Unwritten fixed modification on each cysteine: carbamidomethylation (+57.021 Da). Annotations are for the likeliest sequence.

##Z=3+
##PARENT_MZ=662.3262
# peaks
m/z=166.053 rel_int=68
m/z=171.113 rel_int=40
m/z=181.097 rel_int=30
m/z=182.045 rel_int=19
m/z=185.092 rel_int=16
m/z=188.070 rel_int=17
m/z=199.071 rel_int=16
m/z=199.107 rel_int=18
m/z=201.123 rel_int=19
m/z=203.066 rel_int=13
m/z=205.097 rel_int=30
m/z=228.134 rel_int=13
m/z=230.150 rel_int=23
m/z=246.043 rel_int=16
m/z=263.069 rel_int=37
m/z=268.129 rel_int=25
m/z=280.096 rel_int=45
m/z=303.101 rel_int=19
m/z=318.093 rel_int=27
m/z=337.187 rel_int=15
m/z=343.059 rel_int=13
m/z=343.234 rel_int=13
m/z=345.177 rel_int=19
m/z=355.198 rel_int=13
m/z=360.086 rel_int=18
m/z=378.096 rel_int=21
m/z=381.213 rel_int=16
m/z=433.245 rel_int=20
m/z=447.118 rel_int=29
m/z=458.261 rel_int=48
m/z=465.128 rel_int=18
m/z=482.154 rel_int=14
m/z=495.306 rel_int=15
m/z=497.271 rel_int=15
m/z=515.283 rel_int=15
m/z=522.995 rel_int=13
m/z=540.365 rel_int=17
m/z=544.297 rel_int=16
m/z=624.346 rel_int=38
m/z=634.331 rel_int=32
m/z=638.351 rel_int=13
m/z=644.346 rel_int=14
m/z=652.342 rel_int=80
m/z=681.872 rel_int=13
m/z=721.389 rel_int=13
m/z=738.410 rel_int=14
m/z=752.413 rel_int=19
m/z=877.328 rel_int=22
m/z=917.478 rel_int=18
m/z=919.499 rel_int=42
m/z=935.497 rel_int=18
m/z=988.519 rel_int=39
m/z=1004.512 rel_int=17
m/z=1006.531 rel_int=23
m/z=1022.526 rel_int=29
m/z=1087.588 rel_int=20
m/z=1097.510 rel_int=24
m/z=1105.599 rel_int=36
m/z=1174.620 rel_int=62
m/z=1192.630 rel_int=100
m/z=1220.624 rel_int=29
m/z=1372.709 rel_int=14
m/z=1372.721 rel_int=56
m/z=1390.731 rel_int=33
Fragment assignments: [(166.05, "y1"), (280.10, "y2"), (482.15, "y4"), (171.11, "b2"), (515.28, "b5"), (652.34, "b6"), (919.50, "b9"), (1006.53, "b10"), (1105.60, "b11"), (1192.63, "b12"), (1390.73, "b14"), (752.41, "b15++"), (263.07, "y2-NH3"), (378.10, "y3-NH3"), (465.13, "y4-NH3"), (497.27, "b5-H2O"), (634.33, "b6-H2O"), (988.52, "b10-H2O"), (1087.59, "b11-H2O"), (544.30, "b11-H2O++"), (1174.62, "b12-H2O"), (1372.72, "b14-H2O"), (230.15, "a3"), (624.35, "a6"), (181.10, "int(PT-H2O)"), (185.09, "int(SP)"), (199.11, "int(PT)"), (201.12, "int(IS)"), (203.07, "int(SD)"), (345.18, "int(SKE)"), (355.20, "int(PGLS)"), (458.26, "int(ISKE)")]
Top candidate: GISKEHPGLSVSPTLSDNM[Oxidation], confident
Mods: oxidation on M19
Formula: C83H137N23O31S
Theoretical neutral mass: 1983.9572 Da
Backbone bonds with an ion: 11 of 18
Protein: Complex I-B14.7 (nduf-11, Q17512)
Position in protein: 121-139
Species: Caenorhabditis elegans
Precursor neutral mass: 1983.957 Da
Cleavage: one end was not made by the enzyme
Order taken from the database: G1-I2, S3-E5, P7-L9, P13-T14, S16-D17

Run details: The analysed material came from Caenorhabditis elegans. Protein digestion was performed with chymotrypsin.